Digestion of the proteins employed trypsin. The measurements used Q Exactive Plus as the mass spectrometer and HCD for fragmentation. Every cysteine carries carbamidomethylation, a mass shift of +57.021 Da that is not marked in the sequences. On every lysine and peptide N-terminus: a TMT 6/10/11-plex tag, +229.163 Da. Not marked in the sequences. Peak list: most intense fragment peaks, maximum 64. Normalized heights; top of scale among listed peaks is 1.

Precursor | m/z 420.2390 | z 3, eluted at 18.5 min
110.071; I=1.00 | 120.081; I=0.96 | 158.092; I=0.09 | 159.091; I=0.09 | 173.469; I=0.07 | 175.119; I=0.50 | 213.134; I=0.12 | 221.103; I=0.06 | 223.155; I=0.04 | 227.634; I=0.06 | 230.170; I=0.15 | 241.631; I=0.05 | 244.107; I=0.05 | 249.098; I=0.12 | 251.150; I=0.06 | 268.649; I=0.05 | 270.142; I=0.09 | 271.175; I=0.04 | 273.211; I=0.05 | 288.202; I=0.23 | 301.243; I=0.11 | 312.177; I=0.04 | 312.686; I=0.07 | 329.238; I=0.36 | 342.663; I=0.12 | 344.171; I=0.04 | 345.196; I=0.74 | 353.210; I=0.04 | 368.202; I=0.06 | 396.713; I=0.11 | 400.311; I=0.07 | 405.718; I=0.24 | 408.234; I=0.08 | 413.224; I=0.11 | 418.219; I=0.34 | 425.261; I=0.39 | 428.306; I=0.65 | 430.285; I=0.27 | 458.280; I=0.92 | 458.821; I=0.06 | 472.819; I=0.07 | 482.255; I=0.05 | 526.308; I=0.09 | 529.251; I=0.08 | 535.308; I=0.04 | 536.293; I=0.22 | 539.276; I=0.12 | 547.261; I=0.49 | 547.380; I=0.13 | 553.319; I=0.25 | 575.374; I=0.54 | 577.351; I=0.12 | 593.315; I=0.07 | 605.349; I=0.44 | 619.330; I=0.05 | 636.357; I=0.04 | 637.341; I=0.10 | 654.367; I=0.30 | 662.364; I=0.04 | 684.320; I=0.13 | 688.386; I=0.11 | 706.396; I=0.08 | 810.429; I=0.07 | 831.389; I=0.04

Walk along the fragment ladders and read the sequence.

The precursor ion at m/z 420.2390 carries charge 3+, so its neutral mass is 1257.695 Da.

y fragments, read from the C-terminus, starting with one water and one proton (19.018):
y1 175.119: +156.101 = R
y2 288.202: +113.083 = L/I
y3 425.261: +137.059 = H
y4 553.319: +128.058 = Q
y5 654.367: +101.048 = T
Delta mass, final y ion to intact peptide (MH+): 604.34 = residues left unassigned

b series, reading in from the N-terminus, initial value a proton (1.007):
b1 345.196: +344.189 = D with the terminal +229.16
b2 458.280: +113.084 = L/I
b3 605.349: +147.069 = F
b4 706.396: +101.047 = T

Calculated mass 1257.703 Da; matched peptide DLFTQHLR. The ladders do not distinguish L from I.

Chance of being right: 99%
Explained peaks: 110.071 is immonium H; 120.081 is immonium F; 158.092 is y_1-NH3; 175.119 is y_1; 213.134 is y_3(2+); 223.155 is int(HL-CO); 230.170 is cleaved tag; 251.150 is int(HL); 268.649 is y_4-NH3(2+); 271.175 is y_2-NH3; 288.202 is y_2; 345.196 is b_1; 408.234 is y_3-NH3; 425.261 is y_3; 430.285 is a_2; 458.280 is b_2; 535.308 is y_4-H2O; 536.293 is y_4-NH3; 553.319 is y_4; 577.351 is a_3; 605.349 is b_3; 636.357 is y_5-H2O; 637.341 is y_5-NH3; 654.367 is y_5; 688.386 is b_4-H2O; 706.396 is b_4
Looks chimeric with: DHGLTGLVQLTHR (4+, m/z 419.74): 312.177 is y_2; 413.224 is y_3; 482.255 is b_2; 526.308 is y_4; 539.276 is b_3; 810.429 is b_6